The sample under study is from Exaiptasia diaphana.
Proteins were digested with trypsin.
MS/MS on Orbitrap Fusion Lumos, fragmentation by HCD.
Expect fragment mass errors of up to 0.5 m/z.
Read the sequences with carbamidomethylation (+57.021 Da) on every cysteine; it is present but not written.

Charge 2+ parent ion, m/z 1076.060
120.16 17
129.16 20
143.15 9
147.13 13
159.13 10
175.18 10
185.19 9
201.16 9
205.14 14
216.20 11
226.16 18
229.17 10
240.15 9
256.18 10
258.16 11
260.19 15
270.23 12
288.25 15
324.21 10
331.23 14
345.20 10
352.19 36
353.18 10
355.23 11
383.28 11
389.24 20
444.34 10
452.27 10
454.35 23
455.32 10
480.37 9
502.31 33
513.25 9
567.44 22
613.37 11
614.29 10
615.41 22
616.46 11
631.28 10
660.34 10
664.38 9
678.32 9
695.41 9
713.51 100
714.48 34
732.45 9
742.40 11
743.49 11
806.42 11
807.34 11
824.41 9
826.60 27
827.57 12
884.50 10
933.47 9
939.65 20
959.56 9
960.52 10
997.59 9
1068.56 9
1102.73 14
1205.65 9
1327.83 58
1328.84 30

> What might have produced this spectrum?
M[Oxidation]GFAGNTEPQYIIPTAIAIK
Assignment confidence: near certain

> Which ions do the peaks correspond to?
{"120.16": "imm. F", "129.16": "y1-H2O", "147.13": "y1", "205.14": "b2", "260.19": "y2", "324.21": "a3", "331.23": "y3", "352.19": "b3", "353.18": "b3 13C", "444.34": "y4", "452.27": "a5", "480.37": "b5", "616.46": "y6", "678.32": "b7-NH3", "695.41": "b7", "713.51": "y7", "714.48": "y7 13C", "806.42": "b8-H2O", "824.41": "b8", "826.60": "y8", "827.57": "y8 13C", "939.65": "y9", "1102.73": "y10", "1327.83": "y12", "1328.84": "y12 13C"}

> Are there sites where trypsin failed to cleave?
Count: 0.

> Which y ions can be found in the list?
y1, y2, y3, y4, y6, y7, y8, y9, y10 and y12.

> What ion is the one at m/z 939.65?
m/z 939.65 represents y9, namely the last 9 residues (IIPTAIAIK), charge 1+.